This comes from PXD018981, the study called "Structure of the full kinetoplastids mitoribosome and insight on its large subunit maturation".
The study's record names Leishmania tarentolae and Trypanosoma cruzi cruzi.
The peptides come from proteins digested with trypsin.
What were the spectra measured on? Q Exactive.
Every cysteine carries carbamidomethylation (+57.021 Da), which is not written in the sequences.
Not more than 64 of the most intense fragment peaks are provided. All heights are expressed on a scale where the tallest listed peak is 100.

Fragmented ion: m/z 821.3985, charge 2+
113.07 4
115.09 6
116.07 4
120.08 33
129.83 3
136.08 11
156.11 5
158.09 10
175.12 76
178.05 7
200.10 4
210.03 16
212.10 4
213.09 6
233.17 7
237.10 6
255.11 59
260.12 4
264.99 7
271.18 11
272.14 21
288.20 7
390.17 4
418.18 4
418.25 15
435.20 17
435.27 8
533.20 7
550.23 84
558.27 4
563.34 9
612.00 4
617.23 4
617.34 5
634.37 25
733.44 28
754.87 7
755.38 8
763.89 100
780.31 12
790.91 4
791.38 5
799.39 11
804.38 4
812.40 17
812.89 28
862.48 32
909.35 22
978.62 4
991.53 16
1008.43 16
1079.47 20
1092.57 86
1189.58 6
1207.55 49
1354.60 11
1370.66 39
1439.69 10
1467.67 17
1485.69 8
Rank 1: DRYDTEEVAQFLR (confidence 99%)
PTMs: none; Theoretical neutral mass: 1640.7794 Da; Error: +1.8 ppm; Matched intensity: 83%; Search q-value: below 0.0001; Taxon: Leishmania tarentolae; Measured neutral mass: 1640.782 Da
Labelled peaks: 763.89: y12++; 1092.57: y9; 550.23: b4; 175.12: y1; 255.11: b2-NH3; 1370.66: y11; 120.08: immonium F; 862.48: y7; 812.89: precursor-NH3++; 733.44: y6; 634.37: y5; 909.35: b7; 272.14: b2; 1079.47: b9; 812.40: precursor-H2O++; 435.20: b3; 1467.67: b12; 1008.43: b8; 991.53: y8; 418.25: y3-NH3; 780.31: b6; 1354.60: b11; 271.18: y2-NH3; 136.08: immonium Y; 1439.69: a12; 158.09: y1-NH3; 563.34: y4; 755.38: y12-NH3++; 435.27: y3; 288.20: y2; 533.20: b4-NH3; 754.87: y12-H2O++; 1189.58: y10-H2O; 617.34: y5-NH3; 200.10: int. AQ; 418.18: b3-NH3